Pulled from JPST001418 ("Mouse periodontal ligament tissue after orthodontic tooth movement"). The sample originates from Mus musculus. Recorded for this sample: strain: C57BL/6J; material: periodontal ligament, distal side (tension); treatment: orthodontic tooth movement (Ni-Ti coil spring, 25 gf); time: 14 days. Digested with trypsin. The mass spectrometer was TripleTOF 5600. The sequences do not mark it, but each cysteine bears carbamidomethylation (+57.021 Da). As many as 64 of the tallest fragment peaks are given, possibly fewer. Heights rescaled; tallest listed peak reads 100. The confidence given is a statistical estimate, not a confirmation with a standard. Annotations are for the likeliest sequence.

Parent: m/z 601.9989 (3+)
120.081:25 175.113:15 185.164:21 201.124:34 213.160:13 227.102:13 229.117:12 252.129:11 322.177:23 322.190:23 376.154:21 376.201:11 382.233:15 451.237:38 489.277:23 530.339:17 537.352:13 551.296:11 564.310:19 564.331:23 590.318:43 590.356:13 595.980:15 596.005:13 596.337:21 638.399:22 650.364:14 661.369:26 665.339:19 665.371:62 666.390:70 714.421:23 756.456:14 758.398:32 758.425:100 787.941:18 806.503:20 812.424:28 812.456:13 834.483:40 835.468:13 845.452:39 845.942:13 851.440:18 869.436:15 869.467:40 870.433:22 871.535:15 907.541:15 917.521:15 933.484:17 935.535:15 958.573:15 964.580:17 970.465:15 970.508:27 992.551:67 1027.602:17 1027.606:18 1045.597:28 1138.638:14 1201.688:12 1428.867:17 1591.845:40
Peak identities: 322.190 y2; 451.237 y3; 564.310 y4; 665.371 y5; 812.424 y6; 869.436 y7; 970.508 y8; 1591.845 y14; 845.942 y15++; 213.160 b2; 537.352 b5; 666.390 b6; 382.233 b7++; 834.483 b8; 935.535 b9; 992.551 b10; 851.440 y7-H2O; 917.521 b9-H2O; 185.164 a2; 638.399 a6; 907.541 a9; 596.005 prec-H2O+++; 120.081 F immonium; 596.337 prec-H2O+++ 13C
First choice: LVARPEPATGFTLEFR (confidence 99%)
Modified residues: none
Chemical formula: C83H130N22O23
Precursor mass error: +3.8 ppm
Matched intensity: 43%
Backbone bonds with an ion: 12 of 15
Protein: Fascin (Fscn1, Q61553)
Location: 202-217
Measured neutral mass: 1802.975 Da
Residues the ladder does not order: A3-P5, F15-R16